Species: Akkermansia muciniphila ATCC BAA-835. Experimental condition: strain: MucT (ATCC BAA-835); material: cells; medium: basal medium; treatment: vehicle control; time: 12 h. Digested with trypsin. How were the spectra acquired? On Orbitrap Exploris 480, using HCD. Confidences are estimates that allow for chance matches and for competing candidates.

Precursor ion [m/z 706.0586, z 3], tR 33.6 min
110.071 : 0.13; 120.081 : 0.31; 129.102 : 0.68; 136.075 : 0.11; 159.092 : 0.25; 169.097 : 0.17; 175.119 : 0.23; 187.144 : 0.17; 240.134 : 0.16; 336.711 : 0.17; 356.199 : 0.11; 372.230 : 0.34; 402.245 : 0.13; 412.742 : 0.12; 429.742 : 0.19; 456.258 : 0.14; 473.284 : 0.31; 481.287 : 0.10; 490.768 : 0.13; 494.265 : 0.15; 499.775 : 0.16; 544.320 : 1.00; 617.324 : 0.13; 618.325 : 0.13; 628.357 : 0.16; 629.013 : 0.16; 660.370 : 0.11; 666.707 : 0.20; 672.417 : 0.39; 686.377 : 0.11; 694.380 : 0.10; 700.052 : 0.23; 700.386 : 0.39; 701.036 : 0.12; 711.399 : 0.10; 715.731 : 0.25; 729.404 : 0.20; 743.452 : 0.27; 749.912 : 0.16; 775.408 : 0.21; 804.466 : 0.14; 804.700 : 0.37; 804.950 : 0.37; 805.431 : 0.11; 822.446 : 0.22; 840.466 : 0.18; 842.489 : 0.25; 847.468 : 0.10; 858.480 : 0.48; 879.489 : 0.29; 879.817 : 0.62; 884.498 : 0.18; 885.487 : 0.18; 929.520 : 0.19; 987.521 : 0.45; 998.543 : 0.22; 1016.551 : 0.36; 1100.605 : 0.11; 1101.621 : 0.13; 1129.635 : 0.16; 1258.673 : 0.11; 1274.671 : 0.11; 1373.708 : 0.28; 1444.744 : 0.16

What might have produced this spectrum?
- RPLNFTLSSLEDAKAALNR [confident, 99%]

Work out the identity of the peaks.
immonium F: 120.081
y1: 175.119
y6(2+): 336.711
b6-18(2+): 356.199
y7(2+): 372.230
y3: 402.245
b7-18(2+): 412.742
y8(2+): 429.742
y4-17: 456.258
y4: 473.284
b4: 481.287
y9(2+): 494.265
b9-18(2+): 499.775
y5: 544.320
b5: 628.357
y6: 672.417
y13(2+): 694.380
precursor-18(3+): 700.052
precursor-17(3+): 700.386
b6-18: 711.399
b6: 729.404
y7: 743.452
b15(2+): 822.446
y8-18: 840.466
b7: 842.489
y8: 858.480
b8: 929.520
y9: 987.521
b9-18: 998.543
b9: 1016.551
y10: 1100.605
b10: 1129.635
b11: 1258.673
y12: 1274.671
b12: 1373.708
b13: 1444.744

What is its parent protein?
Cysteine--tRNA ligase (cysS, B2UQX2), residues 308 to 326.

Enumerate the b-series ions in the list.
b4, b5, b6, b7, b8, b9, b10, b11, b12, b13 and b15.

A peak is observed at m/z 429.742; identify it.
Peak m/z 429.742 -> y8(2+): the last 8 residues (DAKAALNR), charge 2+.

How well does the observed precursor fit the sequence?
We calculate m/z 706.0552, so the error is +4.9 ppm.